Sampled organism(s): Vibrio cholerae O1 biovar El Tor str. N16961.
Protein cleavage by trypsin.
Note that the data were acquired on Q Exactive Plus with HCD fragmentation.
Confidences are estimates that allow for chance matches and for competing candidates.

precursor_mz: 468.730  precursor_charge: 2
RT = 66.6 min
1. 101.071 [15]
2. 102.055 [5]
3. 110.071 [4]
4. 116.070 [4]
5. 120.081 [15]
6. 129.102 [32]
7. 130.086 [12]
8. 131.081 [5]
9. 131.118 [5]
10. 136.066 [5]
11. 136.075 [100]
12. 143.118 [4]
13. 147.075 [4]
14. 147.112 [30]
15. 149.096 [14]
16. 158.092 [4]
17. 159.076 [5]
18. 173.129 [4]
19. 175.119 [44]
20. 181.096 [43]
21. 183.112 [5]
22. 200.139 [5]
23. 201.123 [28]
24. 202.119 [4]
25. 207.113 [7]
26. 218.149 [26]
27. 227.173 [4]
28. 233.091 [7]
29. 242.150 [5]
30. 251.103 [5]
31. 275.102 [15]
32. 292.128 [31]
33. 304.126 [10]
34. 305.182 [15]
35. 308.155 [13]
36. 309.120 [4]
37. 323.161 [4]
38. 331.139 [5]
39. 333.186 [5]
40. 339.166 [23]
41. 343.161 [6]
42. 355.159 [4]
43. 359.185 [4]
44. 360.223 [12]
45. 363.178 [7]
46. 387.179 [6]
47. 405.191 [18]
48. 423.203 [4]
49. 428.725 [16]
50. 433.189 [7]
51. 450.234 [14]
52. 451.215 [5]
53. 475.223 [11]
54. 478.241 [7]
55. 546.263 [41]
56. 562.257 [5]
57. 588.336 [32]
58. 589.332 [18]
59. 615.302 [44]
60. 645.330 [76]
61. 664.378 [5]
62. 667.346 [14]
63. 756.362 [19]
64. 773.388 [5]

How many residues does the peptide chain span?
It contains 8 residues.

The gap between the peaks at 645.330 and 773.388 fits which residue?
Observed 128.058, residue mass 128.059, matched to glutamine (Q).

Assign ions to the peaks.
136.075 [Imm-Y]; 645.330 [y6]; 175.119 [y1]; 546.263 [y5]; 292.128 [b2]; 756.362 [y7-NH3]; 275.102 [b2-NH3]; 101.071 [Imm-Q]; 475.223 [y4]; 773.388 [y7]; 158.092 [y1-NH3]

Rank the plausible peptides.
YQVANADR
How sure: 99%